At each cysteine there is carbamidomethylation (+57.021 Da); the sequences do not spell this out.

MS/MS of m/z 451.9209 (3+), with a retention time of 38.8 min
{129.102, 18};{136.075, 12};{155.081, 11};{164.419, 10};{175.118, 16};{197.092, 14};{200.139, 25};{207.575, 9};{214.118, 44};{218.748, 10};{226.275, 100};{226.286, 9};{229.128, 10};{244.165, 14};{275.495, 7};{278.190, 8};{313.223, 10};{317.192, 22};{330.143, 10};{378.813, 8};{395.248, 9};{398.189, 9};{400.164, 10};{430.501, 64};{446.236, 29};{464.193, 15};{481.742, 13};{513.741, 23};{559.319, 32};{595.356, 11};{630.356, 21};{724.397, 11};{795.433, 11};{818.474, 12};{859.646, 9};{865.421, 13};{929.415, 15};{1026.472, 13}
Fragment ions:
  175.118 y1
  229.128 y2-NH3
  313.223 b3
  317.192 y3
  446.236 y4
  559.319 y5
  595.356 b6
  630.356 y6
  724.397 b7
  795.433 b8
Ranking: {"KLAPGQEALEAAR": "confident, 99%"}
Elemental formula: C58H100N18O19
Calculated mass: 1352.7412 Da
Precursor error: -0.3 ppm
Share of listed intensity explained: 25%
Backbone bonds with an ion: 7 of 12
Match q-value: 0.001

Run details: Species in the dataset: Synechocystis sp. PCC 6803 and Chlamydomonas reinhardtii. Recorded for this sample: extract: co-immunoprecipitation eluate, in-gel trypsin digest. Digestion protease: trypsin. Fragmented using HCD.